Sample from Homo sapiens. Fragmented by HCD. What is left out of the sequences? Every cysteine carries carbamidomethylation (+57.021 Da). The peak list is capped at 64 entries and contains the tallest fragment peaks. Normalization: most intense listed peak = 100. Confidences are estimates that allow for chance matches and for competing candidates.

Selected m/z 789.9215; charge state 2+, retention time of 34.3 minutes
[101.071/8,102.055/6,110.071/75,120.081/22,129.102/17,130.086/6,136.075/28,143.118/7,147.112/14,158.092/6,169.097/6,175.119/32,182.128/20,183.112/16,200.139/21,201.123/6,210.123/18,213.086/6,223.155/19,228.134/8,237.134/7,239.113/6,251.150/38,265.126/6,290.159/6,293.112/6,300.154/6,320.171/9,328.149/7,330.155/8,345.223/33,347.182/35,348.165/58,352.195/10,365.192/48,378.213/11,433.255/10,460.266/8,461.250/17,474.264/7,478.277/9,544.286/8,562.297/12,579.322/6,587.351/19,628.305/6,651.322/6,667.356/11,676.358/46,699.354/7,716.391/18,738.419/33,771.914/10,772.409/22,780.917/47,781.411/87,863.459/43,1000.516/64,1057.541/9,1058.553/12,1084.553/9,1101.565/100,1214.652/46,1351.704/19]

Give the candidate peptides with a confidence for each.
{"QVHLTHFELEGLR": "99%"}

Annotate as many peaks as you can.
175.119 y_1, 345.223 y_3, 474.264 y_4, 587.351 y_5, 1000.516 y_8, 1101.565 y_9, 1214.652 y_10, 1351.704 y_11, 676.358 y_11^2+, 228.134 b_2, 365.192 b_3, 478.277 b_4, 579.322 b_5, 863.459 b_7, 158.092 y_1-NH3, 667.356 y_11-H2O^2+, 210.123 b_2-H2O, 347.182 b_3-H2O, 348.165 b_3-NH3, 460.266 b_4-H2O, 461.250 b_4-NH3, 562.297 b_5-NH3, 699.354 b_6-NH3, 544.286 b_9-H2O^2+, 101.071 a_1, 200.139 a_2, 780.917 prec-H2O^2+, 781.411 prec-NH3^2+, 223.155 internal HL-CO, 237.134 internal VH, 239.113 internal TH, 251.150 internal HL, 300.154 internal LEG, 352.195 internal HLT, 102.055 immonium E, 110.071 immonium H, 120.081 immonium F

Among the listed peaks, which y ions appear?
y1, y3, y4, y5, y8, y9, y10 and y11.

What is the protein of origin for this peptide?
Lysine-specific demethylase 2A (KDM2A, Q9Y2K7), residues 450 to 462.